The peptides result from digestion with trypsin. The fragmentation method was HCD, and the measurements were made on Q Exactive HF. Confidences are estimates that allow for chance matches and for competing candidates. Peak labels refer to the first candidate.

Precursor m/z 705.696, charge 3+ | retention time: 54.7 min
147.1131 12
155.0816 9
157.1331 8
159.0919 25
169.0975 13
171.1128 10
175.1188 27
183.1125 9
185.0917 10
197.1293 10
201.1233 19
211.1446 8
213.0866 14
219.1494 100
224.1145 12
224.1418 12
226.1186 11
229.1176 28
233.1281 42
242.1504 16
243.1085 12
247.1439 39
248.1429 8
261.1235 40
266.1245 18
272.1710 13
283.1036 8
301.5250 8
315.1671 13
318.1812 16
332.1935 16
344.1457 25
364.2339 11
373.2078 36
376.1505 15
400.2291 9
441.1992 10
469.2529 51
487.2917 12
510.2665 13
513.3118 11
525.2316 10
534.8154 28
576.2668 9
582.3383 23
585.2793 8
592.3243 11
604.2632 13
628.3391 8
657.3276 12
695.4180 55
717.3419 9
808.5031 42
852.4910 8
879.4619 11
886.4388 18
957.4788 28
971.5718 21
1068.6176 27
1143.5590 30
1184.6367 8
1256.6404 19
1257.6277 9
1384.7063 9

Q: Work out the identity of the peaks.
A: y1 = 147.11, y3 = 373.21, y4 = 510.27, y7 = 886.44, y8 = 957.48, y9 = 1143.56, y10 = 1256.64, y12 = 1384.71, b2 = 247.14, b3 = 318.18, a2 = 219.15, int(VAA) = 242.15, int(NGA) = 243.11, immonium W = 159.09

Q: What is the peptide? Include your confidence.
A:
#1 FVAAVENGALWATQFHPEK [secure]

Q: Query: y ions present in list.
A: y1, y3, y4, y7, y8, y9, y10 and y12.

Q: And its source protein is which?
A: Imidazole glycerol phosphate synthase subunit HisH (hisH, A0ABY6I5T0), residues 182 to 200.